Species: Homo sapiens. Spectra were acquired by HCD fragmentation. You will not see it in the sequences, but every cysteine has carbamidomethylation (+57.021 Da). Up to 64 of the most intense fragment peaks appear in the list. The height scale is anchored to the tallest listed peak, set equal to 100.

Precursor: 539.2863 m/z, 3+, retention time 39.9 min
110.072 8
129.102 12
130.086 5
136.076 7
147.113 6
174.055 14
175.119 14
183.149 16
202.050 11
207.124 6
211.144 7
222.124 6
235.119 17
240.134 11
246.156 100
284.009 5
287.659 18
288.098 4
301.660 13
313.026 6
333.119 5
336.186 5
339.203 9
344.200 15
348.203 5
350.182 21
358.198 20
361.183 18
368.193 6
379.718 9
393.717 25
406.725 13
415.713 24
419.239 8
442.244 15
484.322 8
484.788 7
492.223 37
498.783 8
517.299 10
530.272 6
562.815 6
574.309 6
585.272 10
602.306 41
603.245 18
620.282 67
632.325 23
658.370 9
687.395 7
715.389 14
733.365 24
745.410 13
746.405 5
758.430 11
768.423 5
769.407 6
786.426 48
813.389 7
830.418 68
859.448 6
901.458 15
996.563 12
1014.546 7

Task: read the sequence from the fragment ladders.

The 3+ precursor ion, m/z 539.2863, has neutral mass 1614.837 Da.

Starting from water plus a proton (19.018), the y series reads from the C-terminus:
y1 175.119: +156.101 = R
y2 246.156: +71.037 = A
y3 361.183: +115.027 = D
y4 492.223: +131.040 = M
y5 620.282: +128.059 = Q
y6 733.365: +113.083 = L/I
y7 830.418: +97.053 = P
y8 901.458: +71.040 = A
y9 1014.546: +113.088 = L/I
From the last y ion to the intact peptide (MH+): 601.30 = an unresolved gap

For the b series, read from the N-terminus and start from a proton (1.007):
b? 240.134: +239.127 = an unresolved gap
b? 368.193: +128.059 = Q
b? 602.306: +234.113 = a gap (could be A + Y, or F + S, or H + P, in either order)
b? 715.389: +113.083 = L/I
b? 786.426: +71.037 = A
b? 996.563: +210.137 = a gap (could be L/I + P, in either order)

These steps get as far as <239.127>Q<234.113>LAPLQMDAR, leaving the gaps open. L stands for leucine or isoleucine, which have the same mass.

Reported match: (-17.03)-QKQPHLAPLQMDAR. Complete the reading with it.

Gap 239.127 -> (-17.03)-QK (239.127)
Gap 234.113 -> PH (234.112)
The whole peptide comes to 1614.830 Da, against 1614.837 measured.

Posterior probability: 99%
Peak annotations:
- Imm-H, 110.072
- y1, 175.119
- PL-CO internal, 183.149
- PH-CO internal, 207.124
- PL internal, 211.144
- b2-H2O, 222.124
- PH internal, 235.119
- b2, 240.134
- y2, 246.156
- PLQ internal, 339.203
- PHL internal, 348.203
- b3-H2O, 350.182
- b6^2, 358.198
- y3, 361.183
- b3, 368.193
- b7^2, 393.717
- y7^2, 415.713
- PHLA internal, 419.239
- b8^2, 442.244
- y4, 492.223
- b9^2, 498.783
- b10^2, 562.815
- a5, 574.309
- b5-NH3, 585.272
- b5, 602.306
- y5, 620.282
- a6, 687.395
- b6, 715.389
- y6, 733.365
- a7, 758.430
- b7-NH3, 769.407
- b7, 786.426
- y7-NH3, 813.389
- y7, 830.418
- y8, 901.458
- b9, 996.563
- y9, 1014.546